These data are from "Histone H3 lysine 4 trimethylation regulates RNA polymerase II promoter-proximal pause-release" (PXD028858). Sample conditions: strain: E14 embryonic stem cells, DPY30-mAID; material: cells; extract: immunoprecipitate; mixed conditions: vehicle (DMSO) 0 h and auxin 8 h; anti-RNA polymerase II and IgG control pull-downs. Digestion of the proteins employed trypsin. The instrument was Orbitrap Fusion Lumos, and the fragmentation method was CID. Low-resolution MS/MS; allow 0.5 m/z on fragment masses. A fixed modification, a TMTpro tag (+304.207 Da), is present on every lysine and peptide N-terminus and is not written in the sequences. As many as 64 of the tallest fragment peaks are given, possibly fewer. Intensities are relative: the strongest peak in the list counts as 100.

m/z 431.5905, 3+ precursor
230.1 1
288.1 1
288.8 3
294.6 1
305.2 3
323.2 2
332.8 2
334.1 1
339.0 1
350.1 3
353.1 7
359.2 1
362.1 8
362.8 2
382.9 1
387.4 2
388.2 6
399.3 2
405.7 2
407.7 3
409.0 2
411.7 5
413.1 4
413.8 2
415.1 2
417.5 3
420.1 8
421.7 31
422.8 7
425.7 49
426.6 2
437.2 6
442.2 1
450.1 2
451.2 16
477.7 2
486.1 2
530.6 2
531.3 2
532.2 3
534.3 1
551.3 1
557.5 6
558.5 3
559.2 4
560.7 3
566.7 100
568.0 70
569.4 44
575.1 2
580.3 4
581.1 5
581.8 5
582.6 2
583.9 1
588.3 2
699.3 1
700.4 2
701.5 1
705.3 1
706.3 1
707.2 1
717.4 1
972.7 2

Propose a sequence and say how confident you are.
#1 GSQAGHK	0.99

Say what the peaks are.
m/z 353.1: b5^2
m/z 362.1: b1
m/z 421.7: b6^2
m/z 425.7: precursor-H2O^3
m/z 451.2: y1
m/z 559.2: b3-H2O
m/z 588.3: y2

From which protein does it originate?
RRP12-like protein (Rrp12, Q6P5B0), residues 1280 to 1286.

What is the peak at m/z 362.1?
The peak at m/z 362.1 belongs to b1, i.e. the first residue (G), charge 1+.

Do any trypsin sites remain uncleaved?
None present.

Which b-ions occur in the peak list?
b1, b5 and b6.